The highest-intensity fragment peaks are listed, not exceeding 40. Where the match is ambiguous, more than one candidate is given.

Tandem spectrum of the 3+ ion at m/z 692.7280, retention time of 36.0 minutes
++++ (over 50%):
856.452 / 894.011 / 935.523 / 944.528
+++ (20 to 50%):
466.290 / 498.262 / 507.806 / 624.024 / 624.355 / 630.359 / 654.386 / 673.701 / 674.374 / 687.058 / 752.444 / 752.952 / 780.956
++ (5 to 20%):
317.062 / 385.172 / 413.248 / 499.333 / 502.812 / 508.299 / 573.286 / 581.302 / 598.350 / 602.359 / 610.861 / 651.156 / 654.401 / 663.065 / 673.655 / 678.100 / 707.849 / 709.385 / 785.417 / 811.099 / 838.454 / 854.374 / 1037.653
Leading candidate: GQKVLDSGAPIKIPVGPETLG
Estimated probability: 90%
PTMs: none
Elemental formula: C93H158N24O29
Theoretical neutral mass: 2075.1627 Da
Mass error: -0.2 ppm
Matched intensity: 57%
Protein match: ATP synthase F(1) complex catalytic subunit beta, mitochondrial (Atp5f1b, P56480)
Location: 122-142
Protein's organism: Mus musculus
Precursor neutral mass: 2075.162 Da
Order not fixed by the main ion series: G1-V4, L5-G8, P10-I13, P14-V15, P17-E18, L20-G21
Matched peaks: y6 573.286; y12²⁺ 610.861; b4 413.248; b8 785.417; b9 856.452; b13²⁺ 654.386; b15²⁺ 752.444; b16²⁺ 780.956; b18²⁺ 894.011; b19²⁺ 944.528; y5-H2O 498.262; y12-NH3²⁺ 602.359; b19-H2O²⁺ 935.523; precursor-NH3³⁺ 687.058; GPET internal 385.172; b15²⁺+i 752.952

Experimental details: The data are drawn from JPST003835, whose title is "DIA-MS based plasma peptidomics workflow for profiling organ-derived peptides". Organism(s): Mus musculus. The sample: material: cerebellum; extract: endogenous peptide extract. Peptides analyzed as is, no protease digest. Tandem mass spectra were obtained on timsTOF HT.